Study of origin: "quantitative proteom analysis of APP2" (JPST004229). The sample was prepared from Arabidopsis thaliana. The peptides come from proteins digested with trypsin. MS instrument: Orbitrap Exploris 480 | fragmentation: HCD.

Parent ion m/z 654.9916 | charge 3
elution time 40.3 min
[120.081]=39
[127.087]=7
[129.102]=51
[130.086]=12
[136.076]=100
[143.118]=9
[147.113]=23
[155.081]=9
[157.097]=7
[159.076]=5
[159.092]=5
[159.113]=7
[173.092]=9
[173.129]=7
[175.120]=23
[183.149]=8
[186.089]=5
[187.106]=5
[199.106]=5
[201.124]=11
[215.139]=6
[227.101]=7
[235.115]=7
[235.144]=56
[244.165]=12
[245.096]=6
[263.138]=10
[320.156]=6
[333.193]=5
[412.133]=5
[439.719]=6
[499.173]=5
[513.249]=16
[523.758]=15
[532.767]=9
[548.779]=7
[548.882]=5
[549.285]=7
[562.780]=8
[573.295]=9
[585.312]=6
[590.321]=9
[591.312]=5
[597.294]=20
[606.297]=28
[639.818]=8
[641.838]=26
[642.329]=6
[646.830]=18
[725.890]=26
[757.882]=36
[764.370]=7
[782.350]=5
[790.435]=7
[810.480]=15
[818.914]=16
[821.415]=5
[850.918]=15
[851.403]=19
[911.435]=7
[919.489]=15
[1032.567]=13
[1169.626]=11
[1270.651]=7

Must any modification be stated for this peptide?
Yes, it has oxidation on M6.

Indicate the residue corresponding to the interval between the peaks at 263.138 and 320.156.
The residue mass of glycine (G) is 57.021, which matches the gap of 57.018.

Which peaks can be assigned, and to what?
136.076: Y immonium | 175.120: y1+ | 235.144: a2+ | 263.138: b2+ | 320.156: b3+ | 573.295: y6-NH3+ | 585.312: y11++ | 590.321: y6+ | 757.882: y14++ | 790.435: y8+ | 818.914: y16-CH4SO++ | 850.918: y16++ | 919.489: y9+ | 1032.567: y10+ | 1169.626: y11+ | 1270.651: y12+

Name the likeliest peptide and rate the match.
YVGEPM[+15.9949]THLESIASSAVR
Est. probability: 0.99

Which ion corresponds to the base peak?
m/z 136.076 represents Y immonium, namely the immonium ion of tyrosine.

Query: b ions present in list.
b2 and b3.

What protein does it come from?
Pyruvate kinase (At2g36580, Q9SJQ0), residues 386 to 403; the same sequence is also encoded elsewhere (other genes: 6).